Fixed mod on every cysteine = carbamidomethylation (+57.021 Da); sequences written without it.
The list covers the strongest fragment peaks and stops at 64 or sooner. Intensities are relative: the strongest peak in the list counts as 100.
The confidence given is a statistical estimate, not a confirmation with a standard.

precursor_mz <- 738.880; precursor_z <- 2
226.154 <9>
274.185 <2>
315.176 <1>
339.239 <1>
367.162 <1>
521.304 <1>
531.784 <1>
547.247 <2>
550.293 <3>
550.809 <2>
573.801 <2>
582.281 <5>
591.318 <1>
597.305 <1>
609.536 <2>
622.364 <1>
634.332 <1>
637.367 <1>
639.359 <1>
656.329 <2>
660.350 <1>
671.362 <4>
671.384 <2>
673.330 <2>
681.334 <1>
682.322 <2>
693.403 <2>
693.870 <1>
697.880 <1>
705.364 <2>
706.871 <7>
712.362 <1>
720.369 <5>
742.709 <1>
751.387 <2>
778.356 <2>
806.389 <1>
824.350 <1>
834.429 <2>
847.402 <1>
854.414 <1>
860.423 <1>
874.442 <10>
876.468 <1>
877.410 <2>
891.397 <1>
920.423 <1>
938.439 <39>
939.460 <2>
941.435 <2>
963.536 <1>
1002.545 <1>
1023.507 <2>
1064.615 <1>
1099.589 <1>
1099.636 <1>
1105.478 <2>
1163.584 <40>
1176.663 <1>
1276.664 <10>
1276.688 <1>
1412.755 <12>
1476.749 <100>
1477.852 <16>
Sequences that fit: {"AELPKPGEM(+15.99)SFVR": "90%"}
Modified residues: oxidation on M9; Formula: C65H105N17O20S; Explained intensity: 64%; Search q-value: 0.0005; From protein: UTP--glucose-1-phosphate uridylyltransferase (CCNA_03752, A0A0H3CCD6); Measured neutral mass: 1475.745 Da
What each peak is:
226.154 <9> <?>
274.185 <2> <y2>
315.176 <1> <?>
339.239 <1> <internal LPK>
367.162 <1> <?>
521.304 <1> <b5-H2O>
531.784 <1> <?>
547.247 <2> <?>
550.293 <3> <?>
550.809 <2> <?>
573.801 <2> <?>
582.281 <5> <?>
591.318 <1> <?>
597.305 <1> <?>
609.536 <2> <?>
622.364 <1> <?>
634.332 <1> <?>
637.367 <1> <?>
639.359 <1> <?>
656.329 <2> <?>
660.350 <1> <?>
671.362 <4> <?>
671.384 <2> <?>
673.330 <2> <?>
681.334 <1> <?>
682.322 <2> <?>
693.403 <2> <b7>
693.870 <1> <?>
697.880 <1> <?>
705.364 <2> <?>
706.871 <7> <?>
712.362 <1> <?>
720.369 <5> <y6-CH4SO>
742.709 <1> <?>
751.387 <2> <?>
778.356 <2> <?>
806.389 <1> <?>
824.350 <1> <y7-NH3>
834.429 <2> <?>
847.402 <1> <?>
854.414 <1> <?>
860.423 <1> <?>
874.442 <10> <y8-CH4SO>
876.468 <1> <?>
877.410 <2> <?>
891.397 <1> <?>
920.423 <1> <y8-H2O>
938.439 <39> <y8>
939.460 <2> <?>
941.435 <2> <?>
963.536 <1> <?>
1002.545 <1> <?>
1023.507 <2> <?>
1064.615 <1> <?>
1099.589 <1> <y10-CH4SO>
1099.636 <1> <?>
1105.478 <2> <?>
1163.584 <40> <y10>
1176.663 <1> <?>
1276.664 <10> <y11>
1276.688 <1> <?>
1412.755 <12> <?>
1476.749 <100> <prec>
1477.852 <16> <?>

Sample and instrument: The specimen is from Caulobacter vibrioides NA1000. Experimental condition: strain: NA1000; material: whole cells. The protease here was trypsin. The mass spectrometer used for acquisition was timsTOF Pro.